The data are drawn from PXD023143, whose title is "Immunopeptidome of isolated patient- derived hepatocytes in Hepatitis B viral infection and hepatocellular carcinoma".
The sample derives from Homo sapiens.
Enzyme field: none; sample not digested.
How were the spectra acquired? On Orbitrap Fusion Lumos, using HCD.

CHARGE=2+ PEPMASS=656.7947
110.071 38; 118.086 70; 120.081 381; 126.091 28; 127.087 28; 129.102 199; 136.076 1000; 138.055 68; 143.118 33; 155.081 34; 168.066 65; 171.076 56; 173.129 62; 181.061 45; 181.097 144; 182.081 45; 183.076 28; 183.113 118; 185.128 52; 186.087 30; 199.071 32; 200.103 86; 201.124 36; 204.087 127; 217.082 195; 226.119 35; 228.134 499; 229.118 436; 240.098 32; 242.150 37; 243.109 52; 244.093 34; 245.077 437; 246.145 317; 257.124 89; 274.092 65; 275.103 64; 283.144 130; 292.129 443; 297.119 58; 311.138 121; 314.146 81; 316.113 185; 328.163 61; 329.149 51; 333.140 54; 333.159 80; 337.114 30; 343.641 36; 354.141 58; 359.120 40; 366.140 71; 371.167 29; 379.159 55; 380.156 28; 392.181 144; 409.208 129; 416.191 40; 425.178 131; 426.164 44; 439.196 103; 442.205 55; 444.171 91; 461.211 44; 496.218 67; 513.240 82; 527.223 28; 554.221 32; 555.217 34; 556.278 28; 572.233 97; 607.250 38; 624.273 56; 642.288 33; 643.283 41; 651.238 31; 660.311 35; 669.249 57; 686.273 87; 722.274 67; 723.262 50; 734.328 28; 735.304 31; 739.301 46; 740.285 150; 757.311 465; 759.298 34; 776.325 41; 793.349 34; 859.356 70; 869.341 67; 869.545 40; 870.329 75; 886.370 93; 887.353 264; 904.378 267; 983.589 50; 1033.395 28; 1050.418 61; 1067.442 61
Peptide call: DEAQQNAFYQV 0.99
Molecular formula: C57H81N15O21
Calculated monoisotopic mass: 1311.5731 Da
Mass error: +1.3 ppm
Cleavages seen: 9 of 10
Organism: Staphylococcus aureus
Measured neutral mass: 1311.575 Da
Fragment annotation: Imm-Y = 136.076 | y2-H2O = 228.134 | b7 = 757.311 | internal-YQ = 292.129 | b2 = 245.077 | y2-NH3 = 229.118 | Imm-F = 120.081 | y2 = 246.145 | b8 = 904.378 | b8-NH3 = 887.353 | a2 = 217.082 | b3 = 316.113 | b7-NH3 = 740.285 | y3-NH3 = 392.181 | internal-FY-CO = 283.144 | y3 = 409.208 | internal-FY = 311.138 | internal-FYQ = 439.196 | b5 = 572.233 | b8-H2O = 886.370 | b4 = 444.171 | internal-QQ = 257.124 | b6 = 686.273 | internal-AQ = 200.103 | internal-QNA = 314.146 | y1 = 118.086 | internal-NAFY = 496.218 | b9 = 1067.442 | b9-NH3 = 1050.418 | internal-AQQ = 328.163 | b6-NH3 = 669.249 | internal-AQQN = 442.205 | internal-QN = 243.109 | b7-H2O = 739.301 | internal-QNAF = 461.211 | b4-H2O = 426.164 | b5-H2O = 554.221 | internal-NA = 186.087 | internal-QQN = 371.167 | y4 = 556.278